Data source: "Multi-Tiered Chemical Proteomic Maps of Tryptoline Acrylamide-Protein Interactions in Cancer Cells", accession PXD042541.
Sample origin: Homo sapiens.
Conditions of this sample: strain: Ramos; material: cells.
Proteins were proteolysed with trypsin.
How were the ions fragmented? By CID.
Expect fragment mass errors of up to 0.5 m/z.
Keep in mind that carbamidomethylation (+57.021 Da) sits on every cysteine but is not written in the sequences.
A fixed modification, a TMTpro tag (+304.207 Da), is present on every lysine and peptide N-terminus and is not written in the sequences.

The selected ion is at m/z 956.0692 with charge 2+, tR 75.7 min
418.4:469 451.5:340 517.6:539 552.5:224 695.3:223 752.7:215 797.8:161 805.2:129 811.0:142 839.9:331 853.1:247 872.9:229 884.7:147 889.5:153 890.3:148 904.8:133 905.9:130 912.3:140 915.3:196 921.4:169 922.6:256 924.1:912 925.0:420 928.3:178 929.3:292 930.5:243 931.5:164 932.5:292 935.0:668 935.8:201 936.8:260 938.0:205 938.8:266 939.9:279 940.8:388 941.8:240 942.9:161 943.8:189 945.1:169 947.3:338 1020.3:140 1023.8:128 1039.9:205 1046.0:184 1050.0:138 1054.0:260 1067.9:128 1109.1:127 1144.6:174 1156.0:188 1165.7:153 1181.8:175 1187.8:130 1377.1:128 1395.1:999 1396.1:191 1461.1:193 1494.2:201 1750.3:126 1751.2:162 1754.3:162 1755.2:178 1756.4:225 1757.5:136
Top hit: LVPEEVTSTVTK
How sure: 0.99
Molecular formula: C73[13C]14H149N15[15N]4O27
Calculated mass: 1910.1221 Da
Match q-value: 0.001
Species: Homo sapiens
Precursor neutral mass: 1910.124 Da
Stretches of unproven order: P3-E5, T9-V10
What each peak is: 418.4 b1, 451.5 y1, 517.6 b2, 552.5 y2, 752.7 y4, 839.9 y5, 872.9 b5, 940.8 y6, 941.8 y6 13C, 947.3 precursor-H2O++, 1039.9 y7, 1395.1 y10, 1396.1 y10 13C, 1461.1 b11, 1494.2 y11